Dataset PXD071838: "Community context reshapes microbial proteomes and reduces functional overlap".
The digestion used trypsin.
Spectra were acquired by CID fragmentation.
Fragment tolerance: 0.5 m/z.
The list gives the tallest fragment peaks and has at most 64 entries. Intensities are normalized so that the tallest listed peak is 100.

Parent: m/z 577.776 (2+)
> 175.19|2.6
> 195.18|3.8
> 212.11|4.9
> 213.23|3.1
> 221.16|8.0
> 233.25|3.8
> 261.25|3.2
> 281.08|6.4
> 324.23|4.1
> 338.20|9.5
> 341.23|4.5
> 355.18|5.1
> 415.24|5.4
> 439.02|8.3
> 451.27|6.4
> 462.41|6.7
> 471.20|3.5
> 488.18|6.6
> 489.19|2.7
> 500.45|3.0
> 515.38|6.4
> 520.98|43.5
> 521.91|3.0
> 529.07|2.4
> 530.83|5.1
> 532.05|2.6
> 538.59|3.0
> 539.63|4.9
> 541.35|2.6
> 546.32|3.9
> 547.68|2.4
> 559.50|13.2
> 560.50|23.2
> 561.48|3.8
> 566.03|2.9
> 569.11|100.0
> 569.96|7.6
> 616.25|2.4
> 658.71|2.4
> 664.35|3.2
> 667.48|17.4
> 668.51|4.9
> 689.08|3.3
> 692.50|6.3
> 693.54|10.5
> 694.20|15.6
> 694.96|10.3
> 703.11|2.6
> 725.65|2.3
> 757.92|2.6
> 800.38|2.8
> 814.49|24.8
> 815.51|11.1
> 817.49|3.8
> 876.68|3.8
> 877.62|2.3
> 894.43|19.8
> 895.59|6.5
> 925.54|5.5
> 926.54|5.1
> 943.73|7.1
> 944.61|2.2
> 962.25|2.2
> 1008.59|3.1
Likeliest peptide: NPEFSELYR
Posterior probability: 0.99
Modified residues: none
Calculated mass: 1153.5404 Da
Explained intensity: 51%
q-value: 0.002
From protein: Uncharacterized protein (SAMN02745229_04058, A0A1M6GAR0)
Location: 122-130
Protein's organism: Butyrivibrio fibrisolvens
Measured neutral mass: 1153.537 Da
Residues the ladder does not order: S5-E6
Peak assignments: 569.11 = p-18^2 | 520.98 = y8^2 | 814.49 = y6 | 667.48 = y5 | 815.51 = y6 iso1 | 338.20 = y2 | 488.18 = b4 | 451.27 = y3 | 925.54 = y7-18 | 212.11 = b2 | 668.51 = y5 iso1 | 341.23 = b3 | 324.23 = b3-17 | 195.18 = b2-17 | 817.49 = b7 | 471.20 = b4-17 | 800.38 = b7-17 | 489.19 = b4 iso1 | 175.19 = y1